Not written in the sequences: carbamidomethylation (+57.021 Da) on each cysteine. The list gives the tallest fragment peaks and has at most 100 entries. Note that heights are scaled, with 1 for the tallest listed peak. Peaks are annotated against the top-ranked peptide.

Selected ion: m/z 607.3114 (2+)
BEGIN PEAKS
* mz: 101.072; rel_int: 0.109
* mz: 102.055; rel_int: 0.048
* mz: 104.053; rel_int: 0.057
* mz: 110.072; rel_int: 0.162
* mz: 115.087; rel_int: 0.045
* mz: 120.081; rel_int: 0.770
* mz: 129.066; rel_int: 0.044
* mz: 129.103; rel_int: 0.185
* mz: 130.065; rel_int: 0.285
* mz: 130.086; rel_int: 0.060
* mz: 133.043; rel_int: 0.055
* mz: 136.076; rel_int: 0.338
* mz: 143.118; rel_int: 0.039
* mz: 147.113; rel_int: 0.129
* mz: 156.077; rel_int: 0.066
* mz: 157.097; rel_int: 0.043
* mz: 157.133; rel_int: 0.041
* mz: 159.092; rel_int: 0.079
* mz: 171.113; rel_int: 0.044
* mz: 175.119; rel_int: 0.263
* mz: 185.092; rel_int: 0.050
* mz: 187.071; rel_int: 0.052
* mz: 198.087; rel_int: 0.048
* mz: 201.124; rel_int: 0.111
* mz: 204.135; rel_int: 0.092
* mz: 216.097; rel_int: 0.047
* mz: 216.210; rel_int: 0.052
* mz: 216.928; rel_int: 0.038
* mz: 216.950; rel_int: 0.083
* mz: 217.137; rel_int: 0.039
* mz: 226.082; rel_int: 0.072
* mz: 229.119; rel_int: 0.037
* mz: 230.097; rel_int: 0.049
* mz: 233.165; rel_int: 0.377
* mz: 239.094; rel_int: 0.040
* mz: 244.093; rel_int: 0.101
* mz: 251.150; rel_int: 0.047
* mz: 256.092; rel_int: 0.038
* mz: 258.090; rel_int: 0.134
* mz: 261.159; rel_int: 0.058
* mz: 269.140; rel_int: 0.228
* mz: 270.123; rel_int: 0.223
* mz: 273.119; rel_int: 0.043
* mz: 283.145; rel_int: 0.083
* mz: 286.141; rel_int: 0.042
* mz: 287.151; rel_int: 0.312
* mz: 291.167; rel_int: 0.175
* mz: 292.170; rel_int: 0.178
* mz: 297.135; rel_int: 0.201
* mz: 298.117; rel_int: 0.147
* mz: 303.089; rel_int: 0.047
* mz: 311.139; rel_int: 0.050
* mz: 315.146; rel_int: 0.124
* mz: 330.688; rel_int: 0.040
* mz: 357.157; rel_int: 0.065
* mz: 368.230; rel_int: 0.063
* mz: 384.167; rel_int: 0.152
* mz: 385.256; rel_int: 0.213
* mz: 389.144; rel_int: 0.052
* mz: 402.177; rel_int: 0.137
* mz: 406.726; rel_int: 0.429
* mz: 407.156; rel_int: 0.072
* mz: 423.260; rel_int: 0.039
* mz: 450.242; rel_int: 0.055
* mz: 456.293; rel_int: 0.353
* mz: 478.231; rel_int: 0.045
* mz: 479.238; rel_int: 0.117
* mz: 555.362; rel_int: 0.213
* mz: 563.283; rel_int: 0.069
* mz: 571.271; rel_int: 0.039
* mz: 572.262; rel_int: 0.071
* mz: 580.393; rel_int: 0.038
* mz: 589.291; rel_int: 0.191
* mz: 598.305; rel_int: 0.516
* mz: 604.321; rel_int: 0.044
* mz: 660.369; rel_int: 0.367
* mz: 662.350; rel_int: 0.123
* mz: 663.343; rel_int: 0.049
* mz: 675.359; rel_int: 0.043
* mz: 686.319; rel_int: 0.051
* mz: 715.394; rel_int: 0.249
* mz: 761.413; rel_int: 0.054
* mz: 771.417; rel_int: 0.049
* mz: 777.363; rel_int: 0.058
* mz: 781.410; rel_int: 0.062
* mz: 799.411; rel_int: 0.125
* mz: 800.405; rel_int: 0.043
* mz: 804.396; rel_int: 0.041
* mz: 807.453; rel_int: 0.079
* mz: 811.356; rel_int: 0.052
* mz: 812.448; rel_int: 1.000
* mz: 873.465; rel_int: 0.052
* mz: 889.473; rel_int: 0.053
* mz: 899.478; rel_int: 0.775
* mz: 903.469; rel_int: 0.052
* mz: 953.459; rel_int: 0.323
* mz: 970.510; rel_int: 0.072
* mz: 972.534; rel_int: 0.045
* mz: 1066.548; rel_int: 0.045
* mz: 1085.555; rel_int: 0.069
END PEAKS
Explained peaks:
y1: 175.119
y3: 385.256
y4: 456.293
y5: 555.362
y6: 715.394
y7: 812.448
y7 2+: 406.726
y8: 899.478
y8 2+: 450.242
y9: 1085.555
b2: 315.146
b3: 402.177
y3-NH3: 368.230
b2-H2O: 297.135
b2-NH3: 298.117
b3-H2O: 384.167
b7-H2O: 811.356
a1: 101.072
a2: 287.151
parent-H2O 2+: 598.305
internal-VA-CO: 143.118
internal-SP-CO: 157.097
internal-VA: 171.113
internal-SP: 185.092
internal-PC-CO: 230.097
internal-PC: 258.090
internal-PCV: 357.157
imm. C(cam): 133.043
imm. W: 159.092
Likeliest peptide: QWSPCVAPLR
Reliability: 0.99
Not ruled out: nothing close
Elemental formula: C54H84N16O14S
Explained intensity: 45%
Backbone bonds with an ion: 8 of 9
Precursor neutral mass: 1212.608 Da

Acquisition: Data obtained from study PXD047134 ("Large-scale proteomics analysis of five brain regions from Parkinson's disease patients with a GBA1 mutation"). The sample was taken from Homo sapiens. Conditions of this sample: material: brain tissue; clinical group: idiopathic Parkinson's disease. The protease used was trypsin. Peptides were fragmented with HCD and the spectra were recorded on Q Exactive HF.